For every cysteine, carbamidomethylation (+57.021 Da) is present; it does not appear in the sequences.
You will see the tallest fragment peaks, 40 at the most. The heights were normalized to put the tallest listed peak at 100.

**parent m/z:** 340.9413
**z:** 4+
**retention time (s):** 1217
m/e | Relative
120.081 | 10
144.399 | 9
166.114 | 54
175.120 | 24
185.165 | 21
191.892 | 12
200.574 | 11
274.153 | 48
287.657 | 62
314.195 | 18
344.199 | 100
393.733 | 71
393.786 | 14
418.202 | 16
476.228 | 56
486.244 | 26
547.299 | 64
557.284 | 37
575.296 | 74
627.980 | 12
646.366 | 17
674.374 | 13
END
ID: FRDGVVIAGDRR
Certainty: 0.99
Calculated monoisotopic mass: 1359.7371 Da | Share of listed intensity explained: 77% | Bond coverage: 6 of 11 | Measured neutral mass: 1359.736 Da
Peak annotations: 120.081 -> imm(F); 166.114 -> y2^2; 175.120 -> y1; 287.657 -> y5^2; 314.195 -> y2-NH3; 344.199 -> y6^2; 393.733 -> y7^2; 476.228 -> b4; 486.244 -> y4-NH3; 547.299 -> a5; 557.284 -> b5-H2O; 575.296 -> b5

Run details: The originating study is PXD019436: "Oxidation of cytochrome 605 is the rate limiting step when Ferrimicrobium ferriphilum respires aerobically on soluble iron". The biological material was derived from Ferrimicrobium acidiphilum DSM 19497. Conditions of this sample: strain: DSM 19497; material: cells. Proteolytic enzyme: trypsin. Run on Orbitrap Fusion, fragmented with HCD.